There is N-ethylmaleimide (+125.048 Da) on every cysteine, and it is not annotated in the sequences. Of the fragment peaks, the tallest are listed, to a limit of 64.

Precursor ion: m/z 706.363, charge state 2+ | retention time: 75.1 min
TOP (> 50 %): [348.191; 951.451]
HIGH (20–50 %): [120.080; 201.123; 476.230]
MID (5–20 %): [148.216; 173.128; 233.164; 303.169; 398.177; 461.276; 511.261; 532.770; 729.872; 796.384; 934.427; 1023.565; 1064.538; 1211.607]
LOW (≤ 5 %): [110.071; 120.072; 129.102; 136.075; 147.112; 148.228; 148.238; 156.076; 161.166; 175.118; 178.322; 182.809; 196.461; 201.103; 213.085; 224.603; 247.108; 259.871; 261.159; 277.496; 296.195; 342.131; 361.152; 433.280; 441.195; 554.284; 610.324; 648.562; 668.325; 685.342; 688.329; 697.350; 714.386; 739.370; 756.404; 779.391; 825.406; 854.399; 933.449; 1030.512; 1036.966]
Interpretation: SLFLPDEVINQH (99%)
Modifications: none
Chemical formula: C64H98N16O20
Calculated monoisotopic mass: 1410.7143 Da
Backbone bonds with an ion: 9 of 11
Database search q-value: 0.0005
Peptide ends: one end was not made by the enzyme
Peak labels:
* 951.451 = y8
* 348.191 = b3
* 476.230 = y8(2+)
* 120.080 = imm F
* 201.123 = b2
* 173.128 = a2
* 1064.538 = y9
* 398.177 = y3
* 532.770 = y9(2+)
* 461.276 = b4
* 233.164 = int LF-28
* 934.427 = y8-17
* 511.261 = y4
* 1211.607 = y10
* 156.076 = y1
* 854.399 = y7
* 261.159 = int LF
* 739.370 = y6
* 441.195 = int PDEV
* 554.284 = int PDEVI
* 433.280 = a4
* 668.325 = int PDEVIN
* 213.085 = int PD
* 610.324 = y5
* 933.449 = y8-18
* 342.131 = int PDE
* 110.071 = imm H

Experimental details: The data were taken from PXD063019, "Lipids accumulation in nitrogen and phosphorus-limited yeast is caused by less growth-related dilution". Organisms in this study: Yarrowia lipolytica and Rhodotorula toruloides. Sample details: strain: IFO0880; material: cells; method: label-free data-dependent acquisition, Orbitrap Fusion Lumos. enzyme=trypsin. Tandem mass spectra were obtained by HCD.